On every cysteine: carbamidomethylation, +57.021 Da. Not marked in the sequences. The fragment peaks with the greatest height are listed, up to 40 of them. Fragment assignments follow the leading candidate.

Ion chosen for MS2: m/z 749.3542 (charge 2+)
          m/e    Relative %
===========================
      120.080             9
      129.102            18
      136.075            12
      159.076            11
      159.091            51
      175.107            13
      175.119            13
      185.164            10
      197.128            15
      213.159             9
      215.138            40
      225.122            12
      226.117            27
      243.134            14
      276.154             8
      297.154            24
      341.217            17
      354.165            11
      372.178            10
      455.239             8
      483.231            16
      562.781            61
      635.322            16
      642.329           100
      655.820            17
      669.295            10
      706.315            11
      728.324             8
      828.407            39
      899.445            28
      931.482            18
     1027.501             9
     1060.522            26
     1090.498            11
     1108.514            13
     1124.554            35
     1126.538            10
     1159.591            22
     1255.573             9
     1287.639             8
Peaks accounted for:
175.11 → y2
215.14 → a2
225.12 → b2-H2O
243.13 → b2
276.15 → y3
354.17 → b3-H2O
372.18 → b3
1090.50 → b9-H2O
1108.51 → b9
1126.54 → y10
1255.57 → y11
Interpretation: EIELEDHIENTGV
Estimated confidence: 85%
Other contenders: other, 15%
Modified residues: none; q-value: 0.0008; Order not shown by the fragments: E1-I2, L4-E9, G12-V13
Likely co-fragmented peptide: GEWPQAWPAGQGGR (2+), giving y1 175.12, y7 642.33, b6 669.30, y8 828.41, y9 899.45, y10 1027.50, y11 1124.55

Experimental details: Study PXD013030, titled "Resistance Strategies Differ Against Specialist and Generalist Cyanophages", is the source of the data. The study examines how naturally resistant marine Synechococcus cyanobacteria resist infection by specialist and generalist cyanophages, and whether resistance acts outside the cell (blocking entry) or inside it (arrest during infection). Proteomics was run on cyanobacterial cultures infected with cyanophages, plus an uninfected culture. The sample: organism: Synechococcus; treatment: cyanophage infection. Enzyme used for proteolysis: trypsin. Which instrument and fragmentation? Q Exactive and HCD.